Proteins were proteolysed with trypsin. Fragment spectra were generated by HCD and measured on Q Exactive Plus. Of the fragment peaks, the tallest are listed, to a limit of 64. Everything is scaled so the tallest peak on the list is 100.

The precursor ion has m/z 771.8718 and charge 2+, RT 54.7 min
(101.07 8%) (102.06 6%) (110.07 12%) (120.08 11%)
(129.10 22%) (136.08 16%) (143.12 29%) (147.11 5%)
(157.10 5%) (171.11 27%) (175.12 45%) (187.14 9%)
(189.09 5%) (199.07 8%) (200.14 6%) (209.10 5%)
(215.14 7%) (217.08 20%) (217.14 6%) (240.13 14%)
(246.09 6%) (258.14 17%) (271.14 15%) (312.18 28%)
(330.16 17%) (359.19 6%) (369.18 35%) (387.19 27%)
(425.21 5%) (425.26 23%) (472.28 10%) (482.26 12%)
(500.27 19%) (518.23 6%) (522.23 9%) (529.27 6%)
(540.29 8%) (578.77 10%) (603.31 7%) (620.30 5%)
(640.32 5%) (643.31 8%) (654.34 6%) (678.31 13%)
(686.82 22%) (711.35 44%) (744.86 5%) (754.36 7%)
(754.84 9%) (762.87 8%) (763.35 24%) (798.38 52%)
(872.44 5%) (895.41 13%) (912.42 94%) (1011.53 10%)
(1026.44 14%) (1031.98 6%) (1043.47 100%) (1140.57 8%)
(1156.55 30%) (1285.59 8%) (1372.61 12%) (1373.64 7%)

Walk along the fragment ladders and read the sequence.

The neutral mass of the precursor (m/z 771.8718, 2+) is 1541.729 Da.

y-ion series, C-terminus onward, starting at 19.018 (water plus a proton):
y1 175.12: +156.10 = R
y2 312.18: +137.06 = H
y3 425.26: +113.08 = L/I
y4 540.29: +115.03 = D
y5 654.34: +114.05 = N
y6 711.35: +57.01 = G
y7 798.38: +87.03 = S
y8 912.42: +114.04 = N
y9 1043.47: +131.05 = M
y10 1156.55: +113.08 = L/I
y11 1285.59: +129.04 = E
y12 1372.61: +87.02 = S
Going from the last y ion to the whole peptide (MH+): 170.13 = a gap, left open

Take a proton (1.007) as the start and read the b series from the N-terminus:
b2 171.11: +170.10 = a gap consistent with A + V, or G + L/I
b3 258.14: +87.03 = S
b4 387.19: +129.05 = E
b5 500.27: +113.08 = L/I

Reading, N- to C-terminus: [170.10]SELMNSGNDLHR (unresolved stretches are given as masses). Leu and Ile weigh the same, so both are written L.

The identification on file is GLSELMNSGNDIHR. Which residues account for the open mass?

- GL: calculated 170.106, observed 170.10
Total: 1541.726 Da calculated, 1541.729 Da from the precursor.

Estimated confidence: 0.99
Identified fragments:
ion	m/z
y(1)	175.12
y(2)	312.18
y(3)	425.26
y(4)	540.29
y(5)	654.34
y(6)	711.35
y(7)	798.38
y(8)	912.42
y(9)	1043.47
y(9)^2	522.23
y(10)	1156.55
y(10)^2	578.77
y(11)	1285.59
y(11)^2	643.31
y(12)	1372.61
y(12)^2	686.82
b(2)	171.11
b(3)	258.14
b(4)	387.19
b(5)	500.27
y(8)-NH3	895.41
y(9)-NH3	1026.44
y(12)-NH3^2	678.31
b(3)-H2O	240.13
b(4)-H2O	369.18
b(5)-H2O	482.26
a(2)	143.12
a(4)	359.19
a(5)	472.28
precursor-H2O^2	762.87
precursor-NH3^2	763.35
int(SE-CO)	189.09
int(SE-H2O)	199.07
int(SE)	217.08
int(MN)	246.09
int(LSE)	330.16
immonium E	102.06
immonium H	110.07